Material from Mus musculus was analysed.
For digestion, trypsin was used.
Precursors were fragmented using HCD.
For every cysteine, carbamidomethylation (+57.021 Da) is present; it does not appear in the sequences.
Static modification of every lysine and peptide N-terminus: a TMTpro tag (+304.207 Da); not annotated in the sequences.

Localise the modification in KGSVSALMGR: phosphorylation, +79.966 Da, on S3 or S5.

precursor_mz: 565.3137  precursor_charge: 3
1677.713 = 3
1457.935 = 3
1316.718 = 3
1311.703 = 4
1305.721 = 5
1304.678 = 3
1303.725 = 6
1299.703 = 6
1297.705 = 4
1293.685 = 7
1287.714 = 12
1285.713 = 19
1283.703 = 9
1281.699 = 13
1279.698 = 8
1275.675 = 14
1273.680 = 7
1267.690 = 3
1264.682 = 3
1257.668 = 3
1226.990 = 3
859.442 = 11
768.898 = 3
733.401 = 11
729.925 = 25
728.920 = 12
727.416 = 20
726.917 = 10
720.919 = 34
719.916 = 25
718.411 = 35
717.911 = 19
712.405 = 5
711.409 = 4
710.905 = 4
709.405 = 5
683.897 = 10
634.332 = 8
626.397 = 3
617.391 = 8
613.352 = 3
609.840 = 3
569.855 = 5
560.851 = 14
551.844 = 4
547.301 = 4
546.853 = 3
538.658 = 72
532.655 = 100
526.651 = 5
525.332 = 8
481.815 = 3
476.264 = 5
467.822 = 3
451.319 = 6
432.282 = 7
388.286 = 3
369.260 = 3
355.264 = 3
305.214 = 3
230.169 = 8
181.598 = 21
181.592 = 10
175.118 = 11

A modification at S3 accounts for y6 at 634.332 and y7 at 733.401, whereas one at S5 does not. The peptide is KGS(ph)VSALMGR; the site is S3.

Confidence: 99%
What each peak is:
| m/z | ion |
|---|---|
| 175.118 | y1 |
| 305.214 | cleaved tag |
| 369.260 | b1(2+) |
| 432.282 | b3-H3PO4(2+) |
| 476.264 | y4 |
| 481.815 | b4-H3PO4(2+) |
| 525.332 | b5-H3PO4(2+) |
| 532.655 | p-H3PO4(3+) |
| 547.301 | y5 |
| 560.851 | b6-H3PO4(2+) |
| 609.840 | b6(2+) |
| 617.391 | b7-H3PO4(2+) |
| 634.332 | y6 |
| 733.401 | y7 |
| 859.442 | y9-H3PO4 |